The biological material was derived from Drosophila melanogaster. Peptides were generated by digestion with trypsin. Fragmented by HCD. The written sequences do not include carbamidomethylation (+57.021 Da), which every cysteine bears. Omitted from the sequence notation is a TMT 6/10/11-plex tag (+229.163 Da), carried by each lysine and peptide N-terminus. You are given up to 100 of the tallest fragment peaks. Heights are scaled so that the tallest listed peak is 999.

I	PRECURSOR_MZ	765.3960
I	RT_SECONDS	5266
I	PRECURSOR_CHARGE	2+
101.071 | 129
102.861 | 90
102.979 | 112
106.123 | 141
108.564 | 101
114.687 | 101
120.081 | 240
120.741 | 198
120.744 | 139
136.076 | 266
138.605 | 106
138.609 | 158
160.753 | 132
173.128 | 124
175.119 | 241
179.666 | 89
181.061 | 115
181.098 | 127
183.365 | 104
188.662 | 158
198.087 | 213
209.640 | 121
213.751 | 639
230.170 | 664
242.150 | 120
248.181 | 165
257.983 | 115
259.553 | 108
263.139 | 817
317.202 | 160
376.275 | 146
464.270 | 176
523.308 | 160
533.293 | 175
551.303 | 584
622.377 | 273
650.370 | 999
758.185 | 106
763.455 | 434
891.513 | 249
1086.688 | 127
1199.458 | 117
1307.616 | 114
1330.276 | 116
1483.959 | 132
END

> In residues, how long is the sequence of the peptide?
12 residues in total.

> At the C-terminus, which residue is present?
Phenylalanine [F].

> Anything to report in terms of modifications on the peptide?
Yes - oxidation on M10.

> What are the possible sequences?
SFSVLQSAAM[Oxidation]PF (99%)

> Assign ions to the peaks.
m/z 101.071: imm Q
m/z 120.081: imm F
m/z 230.170: tag ion
m/z 242.150: int. LQ
m/z 263.139: y_2
m/z 317.202: b_1
m/z 464.270: b_2
m/z 523.308: a_3
m/z 533.293: b_3-H2O
m/z 551.303: b_3
m/z 622.377: a_4
m/z 650.370: b_4
m/z 763.455: b_5
m/z 891.513: b_6

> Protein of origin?
Exportin-2 (Cse1, Q9XZU1), residues 582 to 593.

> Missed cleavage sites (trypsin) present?
Zero missed sites.

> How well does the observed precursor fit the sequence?
Theoretical m/z 765.3972; mass error -1.6 ppm.

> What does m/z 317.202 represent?
The signal at m/z 317.202 corresponds to b_1, namely the first residue (S), charge 1+.